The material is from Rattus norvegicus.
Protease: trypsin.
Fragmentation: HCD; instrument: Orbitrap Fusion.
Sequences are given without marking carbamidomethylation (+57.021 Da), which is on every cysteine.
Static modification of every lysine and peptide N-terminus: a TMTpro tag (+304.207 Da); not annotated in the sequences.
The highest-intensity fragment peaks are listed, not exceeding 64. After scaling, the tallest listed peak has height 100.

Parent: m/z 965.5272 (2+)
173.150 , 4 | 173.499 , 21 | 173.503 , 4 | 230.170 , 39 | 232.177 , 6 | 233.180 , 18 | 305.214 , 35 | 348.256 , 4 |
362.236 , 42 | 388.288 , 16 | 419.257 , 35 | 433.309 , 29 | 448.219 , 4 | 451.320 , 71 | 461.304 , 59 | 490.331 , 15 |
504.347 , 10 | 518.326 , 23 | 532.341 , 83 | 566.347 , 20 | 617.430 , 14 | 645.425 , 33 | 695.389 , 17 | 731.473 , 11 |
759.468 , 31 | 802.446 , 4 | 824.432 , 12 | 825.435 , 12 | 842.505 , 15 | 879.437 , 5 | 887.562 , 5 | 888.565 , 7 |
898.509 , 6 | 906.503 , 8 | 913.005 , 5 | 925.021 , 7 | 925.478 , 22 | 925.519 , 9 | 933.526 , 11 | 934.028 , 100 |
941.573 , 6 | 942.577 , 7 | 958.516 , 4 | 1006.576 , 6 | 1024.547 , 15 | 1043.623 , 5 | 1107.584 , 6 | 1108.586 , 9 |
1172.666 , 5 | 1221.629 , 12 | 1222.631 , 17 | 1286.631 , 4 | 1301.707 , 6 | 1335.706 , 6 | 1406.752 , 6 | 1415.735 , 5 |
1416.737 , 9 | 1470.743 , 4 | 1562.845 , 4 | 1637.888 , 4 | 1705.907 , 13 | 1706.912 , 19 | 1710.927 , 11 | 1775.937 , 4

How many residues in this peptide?
Residue count: 12.

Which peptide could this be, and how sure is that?
GVAINM[Oxidation]VTEEDK (confidence 0.99)

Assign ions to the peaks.
305.21  whole tag
362.24  b(1)
433.31  a(2)
451.32  y(1)
461.30  b(2)
504.35  a(3)
532.34  b(3)
566.35  y(2)
617.43  a(4)
645.43  b(4)
695.39  y(3)
731.47  a(5)
759.47  b(5)
824.43  y(4)
825.44  y(4) M+1
842.51  b(6)-CH4SO
906.50  b(6)
925.48  y(5)
933.53  precursor-CH4SO 2+
941.57  b(7)-CH4SO
942.58  b(7)-CH4SO M+1
1024.55  y(6)
1107.58  y(7)-CH4SO
1221.63  y(8)-CH4SO
1222.63  y(8)-CH4SO M+1
1415.74  b(11)-CH4SO
1416.74  b(11)-CH4SO M+1

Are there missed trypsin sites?
No missed cleavages.

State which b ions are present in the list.
b1, b2, b3, b4, b5 and b6.

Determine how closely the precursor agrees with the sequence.
Computed m/z 965.5260, giving +1.3 ppm error.

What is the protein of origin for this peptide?
RNA helicase (Eif4a1, F7F7A6), residues 375 to 386.